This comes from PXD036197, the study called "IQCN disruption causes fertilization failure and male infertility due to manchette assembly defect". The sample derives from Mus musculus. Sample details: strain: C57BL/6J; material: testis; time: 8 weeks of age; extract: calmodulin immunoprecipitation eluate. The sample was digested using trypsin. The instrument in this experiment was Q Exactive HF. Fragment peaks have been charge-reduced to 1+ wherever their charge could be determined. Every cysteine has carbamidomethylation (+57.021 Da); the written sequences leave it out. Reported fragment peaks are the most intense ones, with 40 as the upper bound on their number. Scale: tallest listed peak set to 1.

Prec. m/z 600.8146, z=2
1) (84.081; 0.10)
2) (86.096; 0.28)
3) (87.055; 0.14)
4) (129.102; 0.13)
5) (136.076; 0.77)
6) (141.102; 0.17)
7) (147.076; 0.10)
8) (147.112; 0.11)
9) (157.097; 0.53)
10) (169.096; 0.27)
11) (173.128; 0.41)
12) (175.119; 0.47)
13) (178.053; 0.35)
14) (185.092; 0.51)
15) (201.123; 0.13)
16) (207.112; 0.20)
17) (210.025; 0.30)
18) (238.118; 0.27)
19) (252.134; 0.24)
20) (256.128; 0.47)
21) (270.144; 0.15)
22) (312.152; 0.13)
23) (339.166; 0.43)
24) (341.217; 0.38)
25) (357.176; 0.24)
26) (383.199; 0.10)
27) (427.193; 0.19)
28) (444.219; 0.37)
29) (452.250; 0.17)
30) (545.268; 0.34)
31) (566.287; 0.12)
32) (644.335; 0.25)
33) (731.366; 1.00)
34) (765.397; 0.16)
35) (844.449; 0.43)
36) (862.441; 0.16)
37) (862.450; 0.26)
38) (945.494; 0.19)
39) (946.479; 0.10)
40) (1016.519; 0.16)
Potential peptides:
#1 SPATLSVTPGDR (99%)
Modified residues: none
Molecular formula: C50H85N15O19
Calculated monoisotopic mass: 1199.6146 Da
Precursor error: +0.0 ppm
Intensity explained: 67%
Bond coverage: 8 of 11
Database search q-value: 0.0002
Peptide ends: one end was not made by the enzyme
Identified fragments:
1) (84.081; 0.10) ?
2) (86.096; 0.28) imm L/I
3) (87.055; 0.14) ?
4) (129.102; 0.13) ?
5) (136.076; 0.77) ?
6) (141.102; 0.17) internal PA-CO
7) (147.076; 0.10) ?
8) (147.112; 0.11) ?
9) (157.097; 0.53) a2
10) (169.096; 0.27) internal PA
11) (173.128; 0.41) internal LS-CO
12) (175.119; 0.47) y1
13) (178.053; 0.35) ?
14) (185.092; 0.51) b2
15) (201.123; 0.13) internal LS
16) (207.112; 0.20) ?
17) (210.025; 0.30) ?
18) (238.118; 0.27) b3-H2O
19) (252.134; 0.24) internal PAT-H2O
20) (256.128; 0.47) b3
21) (270.144; 0.15) internal PAT
22) (312.152; 0.13) ?
23) (339.166; 0.43) b4-H2O
24) (341.217; 0.38) ?
25) (357.176; 0.24) b4
26) (383.199; 0.10) ?
27) (427.193; 0.19) y4-NH3
28) (444.219; 0.37) y4
29) (452.250; 0.17) b5-H2O
30) (545.268; 0.34) y5
31) (566.287; 0.12) ?
32) (644.335; 0.25) y6
33) (731.366; 1.00) y7
34) (765.397; 0.16) ?
35) (844.449; 0.43) y8
36) (862.441; 0.16) ?
37) (862.450; 0.26) ?
38) (945.494; 0.19) y9
39) (946.479; 0.10) ?
40) (1016.519; 0.16) ?